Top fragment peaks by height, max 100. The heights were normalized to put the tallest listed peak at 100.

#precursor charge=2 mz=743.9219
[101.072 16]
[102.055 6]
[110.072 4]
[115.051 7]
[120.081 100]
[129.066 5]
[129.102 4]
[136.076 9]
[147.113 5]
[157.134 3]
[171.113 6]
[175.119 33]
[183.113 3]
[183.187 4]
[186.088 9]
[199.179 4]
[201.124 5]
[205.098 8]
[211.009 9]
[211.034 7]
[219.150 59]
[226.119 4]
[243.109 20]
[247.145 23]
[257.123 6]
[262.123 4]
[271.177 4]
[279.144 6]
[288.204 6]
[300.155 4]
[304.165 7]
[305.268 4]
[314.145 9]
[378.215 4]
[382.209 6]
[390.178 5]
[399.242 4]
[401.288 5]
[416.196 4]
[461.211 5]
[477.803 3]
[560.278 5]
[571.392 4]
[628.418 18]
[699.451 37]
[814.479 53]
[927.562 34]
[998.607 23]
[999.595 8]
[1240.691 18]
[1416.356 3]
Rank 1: VFGGQAIN[+0.9840]AGGIIIR - confident
Theoretical neutral mass: 1485.8304 Da; Mass error: -0.7 ppm; Share of listed intensity explained: 82%; Backbone bonds with an ion: 11 of 14
Matched peaks: imm(F) = 120.081, a2 = 219.150, y8 = 814.479, y7 = 699.451, y9 = 927.562, y1 = 175.119, b2 = 247.145, y10 = 998.607, int GGQ = 243.109, y13 = 1240.691, y6 = 628.418, imm(Q) = 101.072, int GQ = 186.088, int GGQA = 314.145, int FG = 205.098, int GG = 115.051, b3 = 304.165, y2 = 288.204, int GQA = 257.123, int GI = 171.113, y3 = 401.288, int FGGQ = 390.178, int AG = 129.066, b6 = 560.278, y2-NH3 = 271.177, y5 = 571.392, int AIN[+0.9840] = 300.155

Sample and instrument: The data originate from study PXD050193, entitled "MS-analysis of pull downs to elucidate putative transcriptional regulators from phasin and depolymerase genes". The analysed material came from Cupriavidus necator H16. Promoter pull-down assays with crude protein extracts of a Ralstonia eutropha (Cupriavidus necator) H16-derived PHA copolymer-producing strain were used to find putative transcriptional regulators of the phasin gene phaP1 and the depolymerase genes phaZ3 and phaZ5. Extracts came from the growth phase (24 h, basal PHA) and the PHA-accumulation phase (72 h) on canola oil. Recorded for this sample: strain: Re2058/pCB113 (derived from H16); material: promoter pull-down eluate from crude protein extract; medium: mineral salts medium with canola oil and urea; treatment: promoter DNA pull-down. The peptides come from proteins digested with trypsin. The mass spectrometer used for acquisition was Q Exactive HF. Note that fragments of known charge are reported as if singly charged.